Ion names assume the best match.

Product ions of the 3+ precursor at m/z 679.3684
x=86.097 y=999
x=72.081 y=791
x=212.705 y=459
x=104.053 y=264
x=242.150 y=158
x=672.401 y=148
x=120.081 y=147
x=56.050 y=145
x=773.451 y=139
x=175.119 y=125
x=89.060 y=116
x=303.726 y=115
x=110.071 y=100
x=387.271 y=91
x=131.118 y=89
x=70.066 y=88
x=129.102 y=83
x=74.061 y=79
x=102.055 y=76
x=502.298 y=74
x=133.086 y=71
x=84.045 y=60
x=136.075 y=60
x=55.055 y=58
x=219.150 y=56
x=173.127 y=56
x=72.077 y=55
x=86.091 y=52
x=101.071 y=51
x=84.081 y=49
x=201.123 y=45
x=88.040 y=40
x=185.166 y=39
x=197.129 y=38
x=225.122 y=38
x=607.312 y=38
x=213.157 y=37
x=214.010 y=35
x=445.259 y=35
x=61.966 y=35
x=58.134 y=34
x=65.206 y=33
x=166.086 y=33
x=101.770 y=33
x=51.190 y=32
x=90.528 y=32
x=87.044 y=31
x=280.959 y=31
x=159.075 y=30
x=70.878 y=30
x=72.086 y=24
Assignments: 175.119 y1 +R | 387.271 y3 +LV | 502.298 y4 +D | 672.401 y6 +GL | 773.451 y7 +T | 242.150 b2 +IQ | 225.122 b2-NH3 | 159.075 internal TG | 173.127 internal VT-CO | 197.129 internal PV | 201.123 internal VT | 70.066 P immonium | 72.081 V immonium | 74.061 T immonium | 84.045 E-H2O immonium | 86.097 L/I immonium | 88.040 D immonium | 101.071 Q immonium | 102.055 E immonium | 104.053 M immonium | 110.071 H immonium
First choice: IQVEHPVTEMVTGLDLVR
Confidence: very likely, 90%
Competing matches: nothing close
Modifications: none
Calculated mass: 2035.0772 Da
Share of listed intensity explained: 63%
Cleavages seen: 6 of 17
Precursor neutral mass: 2035.083 Da

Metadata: Sample origin: Fructobacillus tropaeoli. Sample details: strain: CRL 2034; material: cell-free extract; medium: MRSf; time: 24 h growth; extract: size-exclusion chromatography selenium peak fraction, trypsin digest. For digestion, trypsin was used. Acquisition details: instrument Q Exactive HF, fragmentation HCD.